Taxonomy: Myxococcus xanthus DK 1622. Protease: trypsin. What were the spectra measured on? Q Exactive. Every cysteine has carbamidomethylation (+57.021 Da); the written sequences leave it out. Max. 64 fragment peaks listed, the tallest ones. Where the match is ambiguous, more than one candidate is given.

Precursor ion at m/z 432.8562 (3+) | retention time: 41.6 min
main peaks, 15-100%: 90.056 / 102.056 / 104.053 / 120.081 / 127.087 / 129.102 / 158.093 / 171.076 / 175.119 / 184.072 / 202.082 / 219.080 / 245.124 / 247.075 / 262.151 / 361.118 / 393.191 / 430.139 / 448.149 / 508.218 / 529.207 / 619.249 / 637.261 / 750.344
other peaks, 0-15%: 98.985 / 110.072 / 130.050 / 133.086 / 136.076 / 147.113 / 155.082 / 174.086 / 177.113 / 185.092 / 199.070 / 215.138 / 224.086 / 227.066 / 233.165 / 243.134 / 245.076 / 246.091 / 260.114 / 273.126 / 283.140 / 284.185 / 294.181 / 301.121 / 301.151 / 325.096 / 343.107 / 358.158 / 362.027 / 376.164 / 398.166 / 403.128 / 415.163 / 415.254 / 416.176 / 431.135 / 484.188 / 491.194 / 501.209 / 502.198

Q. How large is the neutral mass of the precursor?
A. 1295.547 Da, calculated as (m/z − 1.00728) × 3.

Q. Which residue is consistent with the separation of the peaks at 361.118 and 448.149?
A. The observed gap, 87.031, agrees with the residue mass of serine (S), 87.032.

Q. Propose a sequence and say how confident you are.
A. DMNSVIEDMSR
P(correct): 99%

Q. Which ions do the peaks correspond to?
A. [(102.056, "Imm-E"), (104.053, "Imm-M"), (158.093, "y1-NH3"), (174.086, "int. NS-CO"), (175.119, "y1"), (184.072, "int. NS-H2O"), (202.082, "int. NS"), (215.138, "int. IE-CO"), (219.080, "a2"), (227.066, "int. ED-H2O"), (243.134, "int. IE"), (245.076, "int. ED"), (245.124, "y2-NH3"), (246.091, "int. MN"), (247.075, "b2"), (262.151, "y2"), (283.140, "int. NSV-H2O"), (301.151, "int. NSV"), (343.107, "b3-H2O"), (358.158, "int. IED"), (361.118, "b3"), (376.164, "y3-NH3"), (393.191, "y3"), (430.139, "b4-H2O"), (448.149, "b4"), (491.194, "y4-NH3"), (508.218, "y4"), (529.207, "b5-H2O"), (619.249, "y5-H2O"), (637.261, "y5"), (750.344, "y6")]

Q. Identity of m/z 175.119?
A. It is y1 at m/z 175.119: the last residue (R), charge 1+.

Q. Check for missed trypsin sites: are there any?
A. The peptide contains none.